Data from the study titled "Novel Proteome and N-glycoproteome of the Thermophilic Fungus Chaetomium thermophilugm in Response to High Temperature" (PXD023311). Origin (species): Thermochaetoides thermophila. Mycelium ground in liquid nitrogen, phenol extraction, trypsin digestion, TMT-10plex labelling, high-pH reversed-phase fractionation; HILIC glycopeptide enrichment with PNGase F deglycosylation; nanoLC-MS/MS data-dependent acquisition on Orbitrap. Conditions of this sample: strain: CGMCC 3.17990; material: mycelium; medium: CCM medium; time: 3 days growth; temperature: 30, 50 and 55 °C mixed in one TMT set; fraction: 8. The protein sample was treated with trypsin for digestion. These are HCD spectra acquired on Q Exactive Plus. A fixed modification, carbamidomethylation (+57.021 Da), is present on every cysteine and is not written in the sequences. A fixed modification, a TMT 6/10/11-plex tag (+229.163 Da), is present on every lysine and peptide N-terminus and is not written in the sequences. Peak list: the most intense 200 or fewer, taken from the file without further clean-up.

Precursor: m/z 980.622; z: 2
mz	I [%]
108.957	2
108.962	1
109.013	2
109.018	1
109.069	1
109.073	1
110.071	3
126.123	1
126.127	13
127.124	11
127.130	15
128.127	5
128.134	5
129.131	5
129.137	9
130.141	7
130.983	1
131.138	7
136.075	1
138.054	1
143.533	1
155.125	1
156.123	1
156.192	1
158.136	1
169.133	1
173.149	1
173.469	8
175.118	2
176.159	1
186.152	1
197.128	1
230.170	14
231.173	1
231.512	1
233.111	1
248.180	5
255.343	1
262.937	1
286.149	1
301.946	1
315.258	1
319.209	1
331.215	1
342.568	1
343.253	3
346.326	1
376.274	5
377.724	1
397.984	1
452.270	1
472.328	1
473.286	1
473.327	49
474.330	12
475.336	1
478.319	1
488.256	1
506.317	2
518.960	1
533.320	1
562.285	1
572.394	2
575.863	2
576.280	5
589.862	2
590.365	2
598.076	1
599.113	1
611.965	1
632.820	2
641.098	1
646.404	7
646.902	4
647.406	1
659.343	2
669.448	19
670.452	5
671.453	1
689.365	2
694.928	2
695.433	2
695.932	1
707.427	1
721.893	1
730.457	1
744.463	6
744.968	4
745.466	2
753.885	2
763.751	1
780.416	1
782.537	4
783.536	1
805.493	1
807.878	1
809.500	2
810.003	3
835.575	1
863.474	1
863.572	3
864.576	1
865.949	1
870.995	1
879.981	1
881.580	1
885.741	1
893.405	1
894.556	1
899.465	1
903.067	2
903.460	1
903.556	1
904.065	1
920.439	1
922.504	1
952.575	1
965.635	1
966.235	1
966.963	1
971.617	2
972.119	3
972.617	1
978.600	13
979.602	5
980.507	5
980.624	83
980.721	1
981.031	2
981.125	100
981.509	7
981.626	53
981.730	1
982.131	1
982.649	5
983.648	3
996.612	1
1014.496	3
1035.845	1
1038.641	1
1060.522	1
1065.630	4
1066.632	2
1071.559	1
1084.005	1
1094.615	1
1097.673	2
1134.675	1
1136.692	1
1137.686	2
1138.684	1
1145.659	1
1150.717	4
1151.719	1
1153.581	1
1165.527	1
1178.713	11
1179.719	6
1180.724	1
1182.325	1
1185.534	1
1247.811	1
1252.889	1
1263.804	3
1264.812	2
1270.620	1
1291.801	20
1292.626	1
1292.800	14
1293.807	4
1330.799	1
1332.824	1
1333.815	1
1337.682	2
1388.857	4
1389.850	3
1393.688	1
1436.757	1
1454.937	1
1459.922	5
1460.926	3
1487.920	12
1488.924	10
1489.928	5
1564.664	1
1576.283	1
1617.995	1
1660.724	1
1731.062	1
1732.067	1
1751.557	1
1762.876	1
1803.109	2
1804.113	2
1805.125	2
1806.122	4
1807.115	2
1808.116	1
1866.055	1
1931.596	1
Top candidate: IYKDSLLPVPK
Confidence in the match: 0.99
Intensity explained: 80%
Cleavages seen: 10 of 10
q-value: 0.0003
From protein: UTP--glucose-1-phosphate uridylyltransferase (CTHT_0053750, G0SBJ0)
Species: Chaetomium thermophilum
Precursor neutral mass: 1959.229 Da
Stretches of unproven order: none
Explained peaks: 376.274 is y1 +K, 473.327 is y2 +P, 572.394 is y3 +V, 669.448 is y4 +P, 782.537 is y5 +L, 982.649 is y7 +SL, 1097.673 is y8 +D, 1454.937 is y9 +K, 1617.995 is y10 +Y, 809.500 is y10²⁺, 343.253 is b1 +I, 506.317 is b2 +Y, 863.572 is b3 +K, 978.600 is b4 +D, 1065.630 is b5 +S, 533.320 is b5²⁺, 1178.713 is b6 +L, 589.862 is b6²⁺, 1291.801 is b7 +L, 646.404 is b7²⁺, 1388.857 is b8 +P, 694.928 is b8²⁺, 1487.920 is b9 +V, 744.463 is b9²⁺, 315.258 is a1, 478.319 is a2, 835.575 is a3, 1150.717 is a6, 1263.804 is a7, 1459.922 is a9, 971.617 is p-H2O²⁺, 980.624 is p²⁺, 169.133 is int PV-CO, 197.128 is int PV, 136.075 is imm(Y), 230.170 is tag ion, 126.123 is reporter ion, 126.127 is reporter ion, 127.124 is reporter ion, 127.130 is reporter ion, 128.127 is reporter ion, 128.134 is reporter ion, 129.131 is reporter ion, 129.137 is reporter ion, 130.141 is reporter ion, 131.138 is reporter ion, 231.173 is tag ion 13C, 474.330 is y2 13C, 475.336 is y2 13C2, 590.365 is b6²⁺ 13C, 646.902 is b7²⁺ 13C, 647.406 is b7²⁺ 13C2, 670.452 is y4 13C, 671.453 is y4 13C2, 695.433 is b8²⁺ 13C, 695.932 is b8²⁺ 13C2, 744.968 is b9²⁺ 13C, 745.466 is b9²⁺ 13C2, 783.536 is y5 13C, 810.003 is y10²⁺ 13C, 864.576 is b3 13C, 972.119 is p-H2O²⁺ 13C, 972.617 is p-H2O²⁺ 13C2, 979.602 is b4 13C, 981.125 is p²⁺ 13C, 981.626 is p²⁺ 13C2, 982.131 is p²⁺ 13C3, 983.648 is y7 13C, 1066.632 is b5 13C, 1151.719 is a6 13C, 1179.719 is b6 13C, 1180.724 is b6 13C2, 1264.812 is a7 13C, 1292.800 is b7 13C, 1293.807 is b7 13C2, 1389.850 is b8 13C, 1460.926 is a9 13C, 1488.924 is b9 13C, 1489.928 is b9 13C2